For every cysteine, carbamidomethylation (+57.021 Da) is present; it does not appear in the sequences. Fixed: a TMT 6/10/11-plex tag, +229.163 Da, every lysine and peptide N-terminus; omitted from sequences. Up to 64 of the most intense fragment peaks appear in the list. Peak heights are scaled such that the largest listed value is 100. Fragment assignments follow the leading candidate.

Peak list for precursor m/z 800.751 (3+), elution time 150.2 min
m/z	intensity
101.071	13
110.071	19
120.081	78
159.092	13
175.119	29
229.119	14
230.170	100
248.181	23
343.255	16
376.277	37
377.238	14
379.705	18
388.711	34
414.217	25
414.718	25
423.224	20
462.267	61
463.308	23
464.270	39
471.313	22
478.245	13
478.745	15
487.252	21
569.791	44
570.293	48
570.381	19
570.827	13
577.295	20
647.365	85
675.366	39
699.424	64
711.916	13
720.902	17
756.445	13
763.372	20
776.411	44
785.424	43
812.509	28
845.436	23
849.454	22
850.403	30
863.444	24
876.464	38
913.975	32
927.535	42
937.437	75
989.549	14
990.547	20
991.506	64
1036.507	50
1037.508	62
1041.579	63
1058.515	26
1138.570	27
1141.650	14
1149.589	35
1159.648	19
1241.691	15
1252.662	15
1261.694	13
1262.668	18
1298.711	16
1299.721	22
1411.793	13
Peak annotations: {"y1": 175.119, "y4": 462.267, "y5": 577.295, "y6": 763.372, "y7": 850.403, "y8": 937.437, "y9": 1036.507, "y10": 1149.589, "y11": 1262.668, "b1": 377.238, "b2": 464.270, "b4": 675.366, "b5": 776.411, "b6": 863.444, "b7": 991.506, "b8": 1138.570, "b6-H2O": 845.436, "imm. Q": 101.071, "imm. F": 120.081, "imm. W": 159.092, "tag ion": 230.170, "y9 13C": 1037.508}
Candidates, best first: {"FSPNTSQFLLVSSWDTSVR": 0.99}
PTMs: only the fixed ones | Monoisotopic mass: 2399.2324 Da | Share of listed intensity explained: 44% | Backbone bonds with an ion: 15 of 18 | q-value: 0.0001 | Species: Felis catus | Neutral mass: 2399.231 Da

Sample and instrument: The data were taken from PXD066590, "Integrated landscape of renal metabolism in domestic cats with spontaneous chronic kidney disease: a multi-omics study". organism=Felis catus. The peptides come from proteins digested with trypsin. Analysis was carried out on Orbitrap Fusion Lumos.